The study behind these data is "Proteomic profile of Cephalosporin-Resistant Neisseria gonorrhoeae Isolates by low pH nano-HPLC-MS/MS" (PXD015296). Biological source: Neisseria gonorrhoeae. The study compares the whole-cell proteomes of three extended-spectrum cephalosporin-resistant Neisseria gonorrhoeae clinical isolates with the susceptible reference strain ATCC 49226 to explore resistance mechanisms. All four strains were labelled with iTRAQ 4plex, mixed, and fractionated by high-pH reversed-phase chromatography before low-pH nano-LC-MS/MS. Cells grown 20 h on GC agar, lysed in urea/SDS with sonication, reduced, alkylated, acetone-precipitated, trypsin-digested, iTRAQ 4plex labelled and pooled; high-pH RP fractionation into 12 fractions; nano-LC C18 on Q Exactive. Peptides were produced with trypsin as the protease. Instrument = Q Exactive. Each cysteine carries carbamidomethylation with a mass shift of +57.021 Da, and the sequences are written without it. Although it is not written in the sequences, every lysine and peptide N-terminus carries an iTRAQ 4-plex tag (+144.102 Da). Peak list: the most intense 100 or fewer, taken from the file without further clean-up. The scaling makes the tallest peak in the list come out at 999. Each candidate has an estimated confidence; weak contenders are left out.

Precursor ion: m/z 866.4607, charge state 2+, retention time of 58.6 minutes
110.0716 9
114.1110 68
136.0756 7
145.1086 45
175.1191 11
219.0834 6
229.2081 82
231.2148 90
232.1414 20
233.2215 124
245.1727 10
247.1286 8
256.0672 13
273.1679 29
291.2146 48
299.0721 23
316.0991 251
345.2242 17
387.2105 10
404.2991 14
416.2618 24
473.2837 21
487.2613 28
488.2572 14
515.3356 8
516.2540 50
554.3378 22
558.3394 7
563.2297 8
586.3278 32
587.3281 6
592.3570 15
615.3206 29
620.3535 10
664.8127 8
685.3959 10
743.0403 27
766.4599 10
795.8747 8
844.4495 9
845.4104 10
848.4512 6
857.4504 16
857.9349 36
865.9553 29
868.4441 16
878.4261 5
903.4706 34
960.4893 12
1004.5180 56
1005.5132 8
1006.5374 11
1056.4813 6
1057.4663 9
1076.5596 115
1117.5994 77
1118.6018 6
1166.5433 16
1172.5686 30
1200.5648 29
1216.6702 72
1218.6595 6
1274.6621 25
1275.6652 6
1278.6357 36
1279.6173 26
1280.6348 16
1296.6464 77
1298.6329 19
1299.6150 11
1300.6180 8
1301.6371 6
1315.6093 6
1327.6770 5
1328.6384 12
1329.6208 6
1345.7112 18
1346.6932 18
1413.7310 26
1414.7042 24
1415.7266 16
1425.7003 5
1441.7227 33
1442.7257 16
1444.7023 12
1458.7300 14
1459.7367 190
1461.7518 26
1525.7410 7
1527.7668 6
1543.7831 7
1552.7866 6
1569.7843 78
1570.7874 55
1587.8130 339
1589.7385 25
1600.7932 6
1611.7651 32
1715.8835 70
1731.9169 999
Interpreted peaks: 291.21: y1 +K, 404.30: y2 +L, 903.47: y6, 1004.52: y7 +T, 1117.60: y8 +L, 1216.67: y9 +V, 1345.71: y10 +E, 1459.74: y11 +N, 273.17: b1 +Q, 387.21: b2 +N, 516.25: b3 +E, 615.32: b4 +V, 1200.56: b9, 1328.64: b10 +Q, 1441.72: b11 +L, 515.34: y3-NH3, 245.17: a1, 488.26: a3, 587.33: a4, 1172.57: a9, 857.45: precursor-H2O^2, 1731.92: precursor, 136.08: imm Y, 145.11: tag ion, 114.11: reporter, 1005.51: y7 13C, 1118.60: y8 13C, 1442.73: b11 13C
Proposed sequence: QNEVLTGYEQLK + a sodium ion in place of a proton (+21.982 Da) (site open)
Certainty: 0.90
Alternatives: -